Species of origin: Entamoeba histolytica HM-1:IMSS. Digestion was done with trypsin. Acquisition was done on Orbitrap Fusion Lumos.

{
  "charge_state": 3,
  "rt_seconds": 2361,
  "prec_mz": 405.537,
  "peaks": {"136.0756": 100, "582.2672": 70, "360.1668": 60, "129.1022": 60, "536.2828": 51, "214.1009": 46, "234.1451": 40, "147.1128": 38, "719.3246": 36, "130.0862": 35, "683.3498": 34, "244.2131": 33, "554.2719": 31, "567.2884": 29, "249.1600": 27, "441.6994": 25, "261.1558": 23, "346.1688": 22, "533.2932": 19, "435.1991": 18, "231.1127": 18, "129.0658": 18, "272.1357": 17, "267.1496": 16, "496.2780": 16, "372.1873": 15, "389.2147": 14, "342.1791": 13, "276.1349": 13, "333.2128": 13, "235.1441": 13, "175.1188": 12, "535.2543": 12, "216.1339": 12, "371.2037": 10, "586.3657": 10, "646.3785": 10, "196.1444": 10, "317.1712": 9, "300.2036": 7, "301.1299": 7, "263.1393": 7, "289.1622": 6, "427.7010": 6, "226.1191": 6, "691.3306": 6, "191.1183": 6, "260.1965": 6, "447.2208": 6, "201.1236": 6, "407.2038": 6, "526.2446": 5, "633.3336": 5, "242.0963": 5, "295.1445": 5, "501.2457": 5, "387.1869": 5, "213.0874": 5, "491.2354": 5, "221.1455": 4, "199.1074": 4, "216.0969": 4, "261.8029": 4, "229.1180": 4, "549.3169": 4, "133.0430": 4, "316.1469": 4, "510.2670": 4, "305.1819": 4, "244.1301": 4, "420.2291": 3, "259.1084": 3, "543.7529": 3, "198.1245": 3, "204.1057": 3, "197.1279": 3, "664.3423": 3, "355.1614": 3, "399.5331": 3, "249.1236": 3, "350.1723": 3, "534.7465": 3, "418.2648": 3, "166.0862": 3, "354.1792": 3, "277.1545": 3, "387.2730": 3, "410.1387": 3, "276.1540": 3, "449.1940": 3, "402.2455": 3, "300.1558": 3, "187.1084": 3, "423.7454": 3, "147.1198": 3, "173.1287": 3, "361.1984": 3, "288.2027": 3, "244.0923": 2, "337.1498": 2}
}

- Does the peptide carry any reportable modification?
  The answer is no.

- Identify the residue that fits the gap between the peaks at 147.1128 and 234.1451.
  Taking the difference yields 87.0323, in agreement with serine (S), residue mass 87.0320.

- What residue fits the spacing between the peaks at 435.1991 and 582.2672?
  gap=147.0681; residue=phenylalanine (F); residue mass=147.0684

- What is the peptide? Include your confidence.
  1) RDYFHYVSK - 99%

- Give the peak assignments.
  147.1128: y1, 234.1451: y2, 333.2128: y3, 496.2780: y4, 633.3336: y5, 317.1712: y5(2+), 272.1357: b2, 435.1991: b3, 582.2672: b4, 719.3246: b5, 360.1668: b5(2+), 441.6994: b6(2+), 491.2354: b7(2+), 534.7465: b8(2+), 129.1022: y1-H2O, 130.0862: y1-NH3, 216.1339: y2-H2O, 407.2038: a3, 554.2719: a4, 691.3306: a5, 399.5331: p-H2O(3+), 350.1723: int YVS, 136.0756: Y immonium
Looks chimeric with: GAFFQNK (2+, m/z 406.21): 129.0658: b2, 261.1558: y2, 276.1349: b3, 389.2147: y3, 536.2828: y4, 683.3498: y5